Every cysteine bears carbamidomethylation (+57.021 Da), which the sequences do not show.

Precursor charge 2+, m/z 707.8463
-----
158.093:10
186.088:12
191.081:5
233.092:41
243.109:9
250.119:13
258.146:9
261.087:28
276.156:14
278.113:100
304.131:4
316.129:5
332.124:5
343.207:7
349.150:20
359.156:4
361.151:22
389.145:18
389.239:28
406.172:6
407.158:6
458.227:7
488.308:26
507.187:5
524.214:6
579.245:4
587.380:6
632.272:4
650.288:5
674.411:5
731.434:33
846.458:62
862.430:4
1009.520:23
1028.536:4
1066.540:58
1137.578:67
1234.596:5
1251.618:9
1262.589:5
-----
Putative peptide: YNAGYDGSVVLEK, probability 99%
Modifications: none
Molecular formula: C63H95N15O22
Calculated mass: 1413.6776 Da
Share of listed intensity explained: 82%
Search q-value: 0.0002
Source protein: Chaperonin GroEL (groEL, O67943)
Taxon: Aquifex aeolicus
Cleavage: one end was not made by the enzyme
Annotated peaks: 276.156 -> y2; 389.239 -> y3; 488.308 -> y4; 587.380 -> y5; 674.411 -> y6; 731.434 -> y7; 846.458 -> y8; 1009.520 -> y9; 1066.540 -> y10; 1137.578 -> y11; 1251.618 -> y12; 278.113 -> b2; 349.150 -> b3; 406.172 -> b4; 258.146 -> y2-H2O; 1234.596 -> y12-NH3; 261.087 -> b2-NH3; 332.124 -> b3-NH3; 389.145 -> b4-NH3; 250.119 -> a2; 158.093 -> internal NA-CO; 186.088 -> internal NA; 243.109 -> internal NAG; 359.156 -> internal DGSV; 407.158 -> internal AGYD

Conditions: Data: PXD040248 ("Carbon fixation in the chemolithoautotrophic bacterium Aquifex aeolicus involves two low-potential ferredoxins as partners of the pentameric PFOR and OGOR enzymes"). Organism of origin: Aquifex aeolicus. Conditions of this sample: strain: VF5; material: cells; medium: SME mineral medium with thiosulfate under H2/CO2; time: late exponential phase; extract: total protein extract (5% SDS), S-Trap digestion. Digestion of the proteins employed trypsin. For these measurements the instrument was Q Exactive and fragmentation was done by HCD.